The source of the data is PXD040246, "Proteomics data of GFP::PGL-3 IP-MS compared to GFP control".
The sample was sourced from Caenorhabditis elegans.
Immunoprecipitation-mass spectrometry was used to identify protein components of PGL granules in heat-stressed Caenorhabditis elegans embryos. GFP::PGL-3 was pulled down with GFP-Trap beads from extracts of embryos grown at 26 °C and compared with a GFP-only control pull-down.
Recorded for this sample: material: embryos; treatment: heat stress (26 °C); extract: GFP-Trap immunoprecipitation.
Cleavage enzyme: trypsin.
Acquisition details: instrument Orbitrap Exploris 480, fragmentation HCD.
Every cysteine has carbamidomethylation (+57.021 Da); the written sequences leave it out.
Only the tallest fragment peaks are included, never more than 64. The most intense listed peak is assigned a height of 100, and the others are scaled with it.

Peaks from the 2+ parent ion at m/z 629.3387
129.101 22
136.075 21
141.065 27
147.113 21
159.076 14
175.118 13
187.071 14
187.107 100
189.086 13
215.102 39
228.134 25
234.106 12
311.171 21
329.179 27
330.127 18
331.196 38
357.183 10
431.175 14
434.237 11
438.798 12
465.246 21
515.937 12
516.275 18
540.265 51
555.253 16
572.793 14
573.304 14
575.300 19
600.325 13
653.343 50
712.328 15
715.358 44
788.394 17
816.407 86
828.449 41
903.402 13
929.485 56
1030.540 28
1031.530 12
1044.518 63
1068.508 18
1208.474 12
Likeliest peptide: LNTLYLHNNR
Match probability: 0.99
Mods: none
Elemental formula: C55H88N18O16
Calculated mass: 1256.6626 Da
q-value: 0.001
Source protein: Probable U2 small nuclear ribonucleoprotein A' (mog-2, Q9BLB6)
Protein positions: 66-75
Organism: Caenorhabditis elegans
Measured neutral mass: 1256.663 Da
Order not shown by the fragments: H7-N9
Marked peaks:
175.118,y1 +R
540.265,y4 +HNN
653.343,y5 +L
816.407,y6 +Y
929.485,y7 +L
465.246,y7^2
1030.540,y8 +T
572.793,y9^2 +N
228.134,b2 +LN
329.179,b3 +T
311.171,b3-H2O
136.075,Imm-Y